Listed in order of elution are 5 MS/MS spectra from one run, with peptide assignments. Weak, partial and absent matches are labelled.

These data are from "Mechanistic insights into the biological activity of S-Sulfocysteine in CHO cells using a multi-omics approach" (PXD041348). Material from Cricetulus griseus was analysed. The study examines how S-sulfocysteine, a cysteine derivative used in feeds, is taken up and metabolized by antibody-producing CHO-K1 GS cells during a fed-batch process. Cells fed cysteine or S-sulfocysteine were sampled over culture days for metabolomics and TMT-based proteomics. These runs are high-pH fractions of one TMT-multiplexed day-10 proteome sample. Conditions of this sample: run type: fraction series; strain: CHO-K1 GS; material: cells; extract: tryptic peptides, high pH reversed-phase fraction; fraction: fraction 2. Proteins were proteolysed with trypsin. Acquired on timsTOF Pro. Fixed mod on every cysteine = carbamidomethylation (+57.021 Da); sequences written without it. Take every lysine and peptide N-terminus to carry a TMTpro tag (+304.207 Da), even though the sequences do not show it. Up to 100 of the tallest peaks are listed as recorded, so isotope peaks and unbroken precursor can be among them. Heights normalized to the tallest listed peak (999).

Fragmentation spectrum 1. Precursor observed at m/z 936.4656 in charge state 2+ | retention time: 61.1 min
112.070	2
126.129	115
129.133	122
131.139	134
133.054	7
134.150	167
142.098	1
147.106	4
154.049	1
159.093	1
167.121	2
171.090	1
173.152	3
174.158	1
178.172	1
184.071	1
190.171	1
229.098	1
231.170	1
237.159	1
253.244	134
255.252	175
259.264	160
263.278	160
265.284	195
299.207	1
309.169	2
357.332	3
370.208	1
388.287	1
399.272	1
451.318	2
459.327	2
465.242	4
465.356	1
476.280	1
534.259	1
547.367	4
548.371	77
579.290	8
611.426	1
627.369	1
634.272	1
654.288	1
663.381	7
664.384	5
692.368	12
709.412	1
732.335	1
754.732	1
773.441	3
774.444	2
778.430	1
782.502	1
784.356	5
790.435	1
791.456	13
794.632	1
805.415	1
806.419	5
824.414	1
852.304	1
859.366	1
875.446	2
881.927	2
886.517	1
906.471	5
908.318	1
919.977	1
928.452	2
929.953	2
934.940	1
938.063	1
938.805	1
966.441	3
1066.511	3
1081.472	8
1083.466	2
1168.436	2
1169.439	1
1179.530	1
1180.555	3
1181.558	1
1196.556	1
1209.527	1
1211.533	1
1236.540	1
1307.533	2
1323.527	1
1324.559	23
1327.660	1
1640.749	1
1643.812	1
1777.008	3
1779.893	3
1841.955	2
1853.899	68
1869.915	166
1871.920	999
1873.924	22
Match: CNINCDQDPK
P(correct): 90%
Close rivals: none
Modifications: only the fixed ones
Calculated mass: 1870.9163 Da
Explained intensity: 59%
Peak identities: 126.129 is reporter ion | 129.133 is reporter ion | 131.139 is reporter ion | 134.150 is reporter ion | 451.318 is y_1 | 465.242 is b_1 | 548.371 is y_2 | 579.290 is b_2 | 692.368 is b_3 | 773.441 is y_4-18 | 774.444 is y_4-18 iso1 | 791.456 is y_4 | 806.419 is b_4 | 906.471 is y_5 | 966.441 is b_5 | 1066.511 is y_6 | 1081.472 is b_6 | 1180.555 is y_7 | 1181.558 is y_7 iso1 | 1209.527 is b_7 | 1307.533 is b_8-17 | 1324.559 is b_8 | 1871.920 is prec

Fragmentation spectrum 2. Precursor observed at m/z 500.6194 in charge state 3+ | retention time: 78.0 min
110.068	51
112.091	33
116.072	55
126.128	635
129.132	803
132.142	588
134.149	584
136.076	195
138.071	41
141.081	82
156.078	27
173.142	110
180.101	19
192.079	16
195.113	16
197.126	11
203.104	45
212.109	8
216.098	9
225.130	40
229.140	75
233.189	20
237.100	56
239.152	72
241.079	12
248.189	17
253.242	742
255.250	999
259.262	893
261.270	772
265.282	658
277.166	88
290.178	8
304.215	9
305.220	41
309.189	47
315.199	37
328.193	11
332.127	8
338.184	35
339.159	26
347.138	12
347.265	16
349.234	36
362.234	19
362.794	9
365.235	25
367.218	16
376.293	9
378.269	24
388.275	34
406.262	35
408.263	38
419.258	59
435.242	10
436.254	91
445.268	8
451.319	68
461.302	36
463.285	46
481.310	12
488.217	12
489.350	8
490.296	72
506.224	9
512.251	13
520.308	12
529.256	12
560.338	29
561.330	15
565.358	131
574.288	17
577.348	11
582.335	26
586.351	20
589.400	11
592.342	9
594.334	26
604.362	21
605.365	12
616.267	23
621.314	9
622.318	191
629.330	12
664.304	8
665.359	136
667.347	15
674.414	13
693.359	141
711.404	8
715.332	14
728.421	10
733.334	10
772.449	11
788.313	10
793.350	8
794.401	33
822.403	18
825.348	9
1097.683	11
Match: MEGAEINK
P(correct): 90%
Close rivals: none
Modifications: only the fixed ones
Calculated mass: 1498.8311 Da
Explained intensity: 36%
Peak identities: 126.128 is reporter ion | 129.132 is reporter ion | 132.142 is reporter ion | 134.149 is reporter ion | 408.263 is a_1 | 436.254 is b_1 | 451.319 is y_1 | 565.358 is y_2 | 594.334 is a_3 | 622.318 is b_3 | 665.359 is a_4 | 693.359 is b_4 | 794.401 is a_5 | 822.403 is b_5

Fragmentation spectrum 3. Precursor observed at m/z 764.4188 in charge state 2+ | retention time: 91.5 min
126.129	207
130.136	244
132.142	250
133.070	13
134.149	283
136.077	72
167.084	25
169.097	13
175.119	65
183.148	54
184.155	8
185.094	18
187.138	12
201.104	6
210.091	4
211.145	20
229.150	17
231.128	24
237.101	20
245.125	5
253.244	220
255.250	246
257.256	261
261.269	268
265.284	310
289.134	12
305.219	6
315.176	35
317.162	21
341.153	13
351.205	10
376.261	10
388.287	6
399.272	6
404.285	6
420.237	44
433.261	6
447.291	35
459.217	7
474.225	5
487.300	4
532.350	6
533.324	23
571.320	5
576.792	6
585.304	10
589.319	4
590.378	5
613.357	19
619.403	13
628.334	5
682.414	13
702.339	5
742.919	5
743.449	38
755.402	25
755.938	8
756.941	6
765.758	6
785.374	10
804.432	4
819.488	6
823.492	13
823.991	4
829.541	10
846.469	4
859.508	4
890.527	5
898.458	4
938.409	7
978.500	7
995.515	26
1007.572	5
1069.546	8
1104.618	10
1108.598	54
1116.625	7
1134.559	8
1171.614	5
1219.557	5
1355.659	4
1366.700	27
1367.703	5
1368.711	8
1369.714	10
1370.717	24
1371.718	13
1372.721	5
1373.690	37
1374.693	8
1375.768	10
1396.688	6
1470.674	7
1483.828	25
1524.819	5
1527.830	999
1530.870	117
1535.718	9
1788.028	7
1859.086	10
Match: DLPIYTTSASR
P(correct): 90%
Close rivals: none
Modifications: only the fixed ones
Calculated mass: 1526.8265 Da
Explained intensity: 52%
Peak identities: 126.129 is reporter ion | 130.136 is reporter ion | 132.142 is reporter ion | 134.149 is reporter ion | 136.077 is Y immonium | 175.119 is y_1 | 245.125 is y_2-17 | 315.176 is y_3-18 | 420.237 is b_1 | 533.324 is b_2 | 743.449 is b_4 | 755.402 is prec-18^2 | 785.374 is y_7 | 898.458 is y_8 | 978.500 is y_9-17 | 995.515 is y_9 | 1007.572 is b_6 | 1108.598 is y_10 | 1527.830 is prec

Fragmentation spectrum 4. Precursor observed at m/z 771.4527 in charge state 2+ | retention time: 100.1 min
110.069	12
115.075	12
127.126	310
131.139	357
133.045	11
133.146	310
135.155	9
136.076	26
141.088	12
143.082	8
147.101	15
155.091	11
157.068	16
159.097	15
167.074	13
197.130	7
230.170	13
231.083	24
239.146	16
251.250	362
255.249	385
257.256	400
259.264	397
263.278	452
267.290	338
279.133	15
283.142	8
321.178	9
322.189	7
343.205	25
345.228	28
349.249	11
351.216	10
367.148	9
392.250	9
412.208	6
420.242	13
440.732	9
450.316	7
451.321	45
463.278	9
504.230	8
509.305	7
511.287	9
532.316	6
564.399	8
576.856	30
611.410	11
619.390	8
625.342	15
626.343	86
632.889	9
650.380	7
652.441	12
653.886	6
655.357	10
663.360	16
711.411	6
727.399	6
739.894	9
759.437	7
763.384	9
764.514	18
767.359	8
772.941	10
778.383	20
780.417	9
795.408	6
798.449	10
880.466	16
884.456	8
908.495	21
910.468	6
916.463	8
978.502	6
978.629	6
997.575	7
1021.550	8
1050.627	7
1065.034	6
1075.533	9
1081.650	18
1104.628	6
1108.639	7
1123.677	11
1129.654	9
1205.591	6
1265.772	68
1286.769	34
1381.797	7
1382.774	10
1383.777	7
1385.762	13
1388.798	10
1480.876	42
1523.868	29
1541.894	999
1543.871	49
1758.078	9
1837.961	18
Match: DGSVDISLK
P(correct): 90%
Close rivals: none
Modifications: only the fixed ones
Calculated mass: 1540.8958 Da
Explained intensity: 38%
Peak identities: 127.126 is reporter ion | 131.139 is reporter ion | 133.146 is reporter ion | 135.155 is reporter ion | 392.250 is a_1 | 420.242 is b_1 | 451.321 is y_1 | 564.399 is y_2 | 663.360 is b_4 | 764.514 is y_4 | 778.383 is b_5 | 978.502 is b_7 | 978.629 is y_6 | 1541.894 is prec

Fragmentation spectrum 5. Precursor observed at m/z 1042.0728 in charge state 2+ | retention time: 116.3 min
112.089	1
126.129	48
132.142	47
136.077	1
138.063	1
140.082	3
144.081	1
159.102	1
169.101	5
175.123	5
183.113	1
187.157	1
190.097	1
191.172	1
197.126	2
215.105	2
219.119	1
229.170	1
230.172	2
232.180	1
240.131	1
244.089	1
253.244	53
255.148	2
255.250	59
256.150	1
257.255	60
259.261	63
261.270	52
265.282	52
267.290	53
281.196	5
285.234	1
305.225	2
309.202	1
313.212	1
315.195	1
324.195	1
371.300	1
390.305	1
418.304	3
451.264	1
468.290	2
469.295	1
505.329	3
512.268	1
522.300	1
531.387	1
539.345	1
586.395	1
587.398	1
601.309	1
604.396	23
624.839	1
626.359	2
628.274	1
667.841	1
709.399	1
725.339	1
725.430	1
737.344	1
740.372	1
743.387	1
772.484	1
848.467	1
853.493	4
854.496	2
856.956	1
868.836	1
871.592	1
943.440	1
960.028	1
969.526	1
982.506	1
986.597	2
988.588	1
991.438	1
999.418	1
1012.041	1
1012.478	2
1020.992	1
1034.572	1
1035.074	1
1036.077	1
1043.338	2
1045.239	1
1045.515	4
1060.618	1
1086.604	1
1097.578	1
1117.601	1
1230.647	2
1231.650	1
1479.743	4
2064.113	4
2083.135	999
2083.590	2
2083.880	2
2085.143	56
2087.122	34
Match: LSVPAVDEDQVSAPVPR
P(correct): 60%
Close rivals: something unlisted (prob. 40%)
Peak identities: 126.129 is reporter ion | 132.142 is reporter ion | 255.148 is y_2-17 | 256.150 is y_2-17 iso1 | 390.305 is a_1 | 418.304 is b_1 | 451.264 is y_4-17 | 468.290 is y_4 | 469.295 is y_4 iso1 | 505.329 is b_2 | 522.300 is y_5-17 | 586.395 is b_3-18 | 587.398 is b_3-18 iso1 | 604.396 is b_3 | 626.359 is y_6 | 725.430 is y_7 | 740.372 is y_14^2 | 772.484 is b_5 | 853.493 is y_8 | 854.496 is y_8 iso1 | 986.597 is b_7 | 1097.578 is y_10 | 1230.647 is b_9 | 1231.650 is b_9 iso1 | 1479.743 is y_14 | 2083.135 is prec